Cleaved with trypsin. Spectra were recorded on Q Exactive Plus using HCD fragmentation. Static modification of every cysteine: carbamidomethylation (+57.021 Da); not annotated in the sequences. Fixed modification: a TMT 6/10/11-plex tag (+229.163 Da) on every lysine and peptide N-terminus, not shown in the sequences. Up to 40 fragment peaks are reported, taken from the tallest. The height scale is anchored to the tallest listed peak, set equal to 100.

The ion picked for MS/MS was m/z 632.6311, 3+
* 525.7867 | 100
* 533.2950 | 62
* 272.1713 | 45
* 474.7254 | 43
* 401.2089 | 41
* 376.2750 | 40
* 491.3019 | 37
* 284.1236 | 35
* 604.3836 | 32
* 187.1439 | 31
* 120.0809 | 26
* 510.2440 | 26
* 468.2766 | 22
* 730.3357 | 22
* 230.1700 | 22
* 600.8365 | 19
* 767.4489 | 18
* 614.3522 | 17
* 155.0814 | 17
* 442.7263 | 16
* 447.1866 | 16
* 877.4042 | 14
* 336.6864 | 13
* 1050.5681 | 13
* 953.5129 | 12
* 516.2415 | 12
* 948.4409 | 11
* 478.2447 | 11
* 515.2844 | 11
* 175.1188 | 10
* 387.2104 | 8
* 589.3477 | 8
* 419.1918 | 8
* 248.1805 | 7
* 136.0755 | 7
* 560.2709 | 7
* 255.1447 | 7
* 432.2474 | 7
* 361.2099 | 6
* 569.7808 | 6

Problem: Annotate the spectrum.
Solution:
- y1, 175.1188
- y2, 272.1713
- y4, 516.2415
- y6, 730.3357
- y7, 877.4042
- b2, 468.2766
- b4^2+, 336.6864
- b6, 948.4409
- b6^2+, 474.7254
- b7^2+, 510.2440
- y2-17, 255.1447
- immonium F, 120.0809
- intact tag, 230.1700

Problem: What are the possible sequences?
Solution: THFGEM[Oxidation]AFVDDEPR
Conf.: confident
Lower-ranked matches: n/a

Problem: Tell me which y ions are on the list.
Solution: y1, y2, y4, y6 and y7.